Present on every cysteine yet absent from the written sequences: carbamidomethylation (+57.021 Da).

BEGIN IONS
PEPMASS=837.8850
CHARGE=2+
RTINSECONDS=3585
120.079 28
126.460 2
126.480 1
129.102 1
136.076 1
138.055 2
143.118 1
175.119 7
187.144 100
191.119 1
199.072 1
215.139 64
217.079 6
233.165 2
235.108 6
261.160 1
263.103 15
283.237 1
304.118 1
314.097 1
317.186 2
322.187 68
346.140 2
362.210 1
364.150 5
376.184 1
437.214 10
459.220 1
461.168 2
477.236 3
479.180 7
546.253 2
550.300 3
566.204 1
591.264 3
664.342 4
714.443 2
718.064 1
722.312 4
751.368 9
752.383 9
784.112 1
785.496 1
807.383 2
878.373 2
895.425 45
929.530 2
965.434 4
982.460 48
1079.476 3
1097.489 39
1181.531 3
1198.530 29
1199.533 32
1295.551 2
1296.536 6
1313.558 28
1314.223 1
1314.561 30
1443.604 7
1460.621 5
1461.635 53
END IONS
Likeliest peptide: TLFDTDSGSSNLDFR (confidence 99%)
Formula: C71H107N19O28 | Monoisotopic mass: 1673.7533 Da | Mass error: +1.3 ppm | Intensity explained: 86% | Source protein: RhoGAP group protein (SMACR_01245, A0A8S8ZDK2) | Location: 596-610
Ion assignments: 175.119 [y1], 322.187 [y2], 437.214 [y3], 550.300 [y4], 664.342 [y5], 751.368 [y6], 895.425 [y8], 982.460 [y9], 1097.489 [y10], 1198.530 [y11], 1313.558 [y12], 1460.621 [y13], 215.139 [b2], 362.210 [b3], 477.236 [b4], 965.434 [y9-NH3], 1079.476 [y10-H2O], 591.264 [y11-NH3²⁺], 1295.551 [y12-H2O], 1296.536 [y12-NH3], 1443.604 [y13-NH3], 722.312 [y13-NH3²⁺], 459.220 [b4-H2O], 187.144 [a2], 233.165 [int LF-CO], 235.108 [int FD-CO], 261.160 [int LF], 263.103 [int FD], 346.140 [int FDT-H2O], 364.150 [int FDT], 376.184 [int LFD], 479.180 [int FDTD], 120.079 [imm(F)], 1199.533 [y11 isotope], 1314.561 [y12 isotope]

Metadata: The material is from Sordaria macrospora. Conditions of this sample: strain: R19027 (wild type); genotype: wild type; genome: PRJNA391581; material: mycelium; time: 7 days; medium: BMM liquid medium; method: trypsin digestion, pH 8. The digesting enzyme was trypsin.